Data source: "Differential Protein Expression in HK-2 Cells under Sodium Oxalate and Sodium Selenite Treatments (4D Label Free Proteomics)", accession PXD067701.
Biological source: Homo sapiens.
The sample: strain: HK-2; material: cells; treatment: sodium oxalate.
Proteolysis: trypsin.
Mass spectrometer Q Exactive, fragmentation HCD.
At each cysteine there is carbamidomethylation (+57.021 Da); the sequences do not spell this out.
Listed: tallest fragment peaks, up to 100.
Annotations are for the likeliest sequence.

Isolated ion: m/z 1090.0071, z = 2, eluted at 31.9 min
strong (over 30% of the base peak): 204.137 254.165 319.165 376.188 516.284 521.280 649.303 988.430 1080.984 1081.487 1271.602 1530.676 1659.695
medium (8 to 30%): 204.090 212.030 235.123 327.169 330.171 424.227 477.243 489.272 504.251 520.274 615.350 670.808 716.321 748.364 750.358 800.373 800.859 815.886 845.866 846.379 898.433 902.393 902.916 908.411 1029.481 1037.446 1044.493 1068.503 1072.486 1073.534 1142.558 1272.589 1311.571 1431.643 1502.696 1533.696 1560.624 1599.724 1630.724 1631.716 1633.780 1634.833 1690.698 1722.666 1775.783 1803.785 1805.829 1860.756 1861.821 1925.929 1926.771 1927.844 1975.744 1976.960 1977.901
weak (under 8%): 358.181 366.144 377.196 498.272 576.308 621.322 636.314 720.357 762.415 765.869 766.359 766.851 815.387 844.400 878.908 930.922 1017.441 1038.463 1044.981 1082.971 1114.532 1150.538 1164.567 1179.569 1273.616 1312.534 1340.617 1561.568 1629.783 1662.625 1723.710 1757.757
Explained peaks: [(204.137, "y2"), (319.165, "y3"), (376.188, "y4"), (489.272, "y5"), (649.303, "y6"), (748.364, "y7"), (908.411, "y8"), (1037.446, "y9"), (1150.538, "y10"), (1659.695, "y15"), (254.165, "b2"), (520.274, "b4"), (621.322, "b5"), (898.433, "b8"), (1029.481, "b9"), (1142.558, "b10"), (1271.602, "b11"), (636.314, "b11^2"), (1431.643, "b12"), (716.321, "b12^2"), (1530.676, "b13"), (1690.698, "b14"), (845.866, "b14^2"), (1803.785, "b15"), (902.393, "b15^2"), (930.922, "b16^2"), (988.430, "b17^2"), (1502.696, "a13"), (1080.984, "precursor-H2O^2"), (1081.487, "precursor-NH3^2"), (235.123, "int(PH)")]
Leading candidate: RPHETGGYMLECVCLGN(+0.98)GK
Probability correct: 99%
Formula: C90H143N27O30S3
Error: +15.6 ppm
Bond coverage: 13 of 18
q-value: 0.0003
Protein match: Fibronectin (FN1, P02751)
Protein's organism: Homo sapiens